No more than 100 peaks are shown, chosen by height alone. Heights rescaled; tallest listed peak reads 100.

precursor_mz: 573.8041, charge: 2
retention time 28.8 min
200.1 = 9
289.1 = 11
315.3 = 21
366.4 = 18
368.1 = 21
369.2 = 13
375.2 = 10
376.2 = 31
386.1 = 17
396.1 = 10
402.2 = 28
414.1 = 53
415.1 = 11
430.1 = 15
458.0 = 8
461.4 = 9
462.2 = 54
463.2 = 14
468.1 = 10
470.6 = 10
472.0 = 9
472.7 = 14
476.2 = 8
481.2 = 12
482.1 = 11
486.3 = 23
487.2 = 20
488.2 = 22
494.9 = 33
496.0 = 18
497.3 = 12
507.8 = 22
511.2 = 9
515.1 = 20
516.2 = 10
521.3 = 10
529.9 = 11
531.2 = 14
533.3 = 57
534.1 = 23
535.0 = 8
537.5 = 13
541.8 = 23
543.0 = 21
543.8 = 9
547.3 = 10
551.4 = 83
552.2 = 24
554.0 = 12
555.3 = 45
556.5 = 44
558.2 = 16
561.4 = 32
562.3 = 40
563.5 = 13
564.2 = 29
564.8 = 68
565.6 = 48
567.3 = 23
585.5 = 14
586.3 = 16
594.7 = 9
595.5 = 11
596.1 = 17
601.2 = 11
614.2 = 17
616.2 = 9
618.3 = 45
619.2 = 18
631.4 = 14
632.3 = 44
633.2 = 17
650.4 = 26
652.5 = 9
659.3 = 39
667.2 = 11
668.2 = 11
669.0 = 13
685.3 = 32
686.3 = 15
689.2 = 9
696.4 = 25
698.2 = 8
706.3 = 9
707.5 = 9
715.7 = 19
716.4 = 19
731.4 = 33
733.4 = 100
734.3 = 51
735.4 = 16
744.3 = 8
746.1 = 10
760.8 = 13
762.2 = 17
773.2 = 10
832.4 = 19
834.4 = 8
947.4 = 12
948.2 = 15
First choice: AGADVTVASVEK [high]
Modified residues: none
Elemental formula: C48H83N13O19
Monoisotopic mass: 1145.5928 Da
Share of listed intensity explained: 29%
Cleavages seen: 7 of 11
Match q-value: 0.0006
Measured neutral mass: 1145.594 Da
Residues the ladder does not order: A1-A3, V10-K12
Annotation: 375.2 (y3), 462.2 (y4), 533.3 (y5), 632.3 (y6), 733.4 (y7), 832.4 (y8), 200.1 (b3), 414.1 (b5), 685.3 (b8), 716.4 (y7-NH3), 396.1 (b5-H2O), 564.8 (precursor-H2O++), 415.1 (b5 iso1), 463.2 (y4 iso1), 534.1 (y5 iso1), 633.2 (y6 iso1), 686.3 (b8 iso1), 734.3 (y7 iso1)

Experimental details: Proteins were cut into peptides with trypsin. Fragmented using CID. Fragments were measured at unit resolution, so match them within 0.5 m/z.